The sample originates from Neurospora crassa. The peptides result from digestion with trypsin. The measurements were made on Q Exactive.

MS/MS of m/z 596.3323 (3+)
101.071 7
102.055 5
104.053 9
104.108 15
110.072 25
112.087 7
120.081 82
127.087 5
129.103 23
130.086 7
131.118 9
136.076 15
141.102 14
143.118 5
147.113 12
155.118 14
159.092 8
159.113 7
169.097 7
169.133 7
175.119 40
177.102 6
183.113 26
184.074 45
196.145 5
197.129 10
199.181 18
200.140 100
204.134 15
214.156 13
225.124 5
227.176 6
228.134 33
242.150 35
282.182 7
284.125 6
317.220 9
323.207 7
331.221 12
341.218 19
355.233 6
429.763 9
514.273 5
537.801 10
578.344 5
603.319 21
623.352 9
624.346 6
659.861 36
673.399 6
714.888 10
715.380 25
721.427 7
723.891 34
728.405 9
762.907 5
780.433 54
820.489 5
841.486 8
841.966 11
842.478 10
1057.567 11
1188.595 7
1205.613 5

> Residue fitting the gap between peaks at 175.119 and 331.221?
The distance between the peaks is 156.102, which fits the residue mass of arginine (R), 156.101.

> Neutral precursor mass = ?
A neutral mass of 1785.975 Da follows from (m/z − 1.00728) × 3.

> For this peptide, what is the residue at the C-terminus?
Arginine, written R.

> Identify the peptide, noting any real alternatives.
{"NLLQIMSELTLAERR": "confident, 99%"}

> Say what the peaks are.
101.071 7 Imm-Q
102.055 5 Imm-E
104.053 9 Imm-M
104.108 15 unassigned
110.072 25 unassigned
112.087 7 Imm-R-NH3
120.081 82 unassigned
127.087 5 unassigned
129.103 23 unassigned
130.086 7 unassigned
131.118 9 unassigned
136.076 15 unassigned
141.102 14 unassigned
143.118 5 unassigned
147.113 12 unassigned
155.118 14 unassigned
159.092 8 unassigned
159.113 7 unassigned
169.097 7 unassigned
169.133 7 unassigned
175.119 40 y1
177.102 6 unassigned
183.113 26 unassigned
184.074 45 unassigned
196.145 5 unassigned
197.129 10 unassigned
199.181 18 internal LL-CO
200.140 100 a2
204.134 15 unassigned
214.156 13 internal LQ-CO
225.124 5 unassigned
227.176 6 internal LL
228.134 33 b2
242.150 35 internal LQ
282.182 7 unassigned
284.125 6 unassigned
317.220 9 unassigned
323.207 7 b3-H2O
331.221 12 y2
341.218 19 b3
355.233 6 internal LLQ
429.763 9 y7^2+
514.273 5 y4-NH3
537.801 10 y9^2+
578.344 5 unassigned
603.319 21 y10^2+
623.352 9 unassigned
624.346 6 unassigned
659.861 36 y11^2+
673.399 6 unassigned
714.888 10 y12-H2O^2+
715.380 25 y12-NH3^2+
721.427 7 unassigned
723.891 34 y12^2+
728.405 9 y6-NH3
762.907 5 unassigned
780.433 54 y13^2+
820.489 5 unassigned
841.486 8 y7-NH3
841.966 11 unassigned
842.478 10 unassigned
1057.567 11 y9-NH3
1188.595 7 y10-NH3
1205.613 5 unassigned

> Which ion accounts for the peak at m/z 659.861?
m/z 659.861 is due to y11^2+, that is, the last 11 residues (IMSELTLAERR), charge 2+.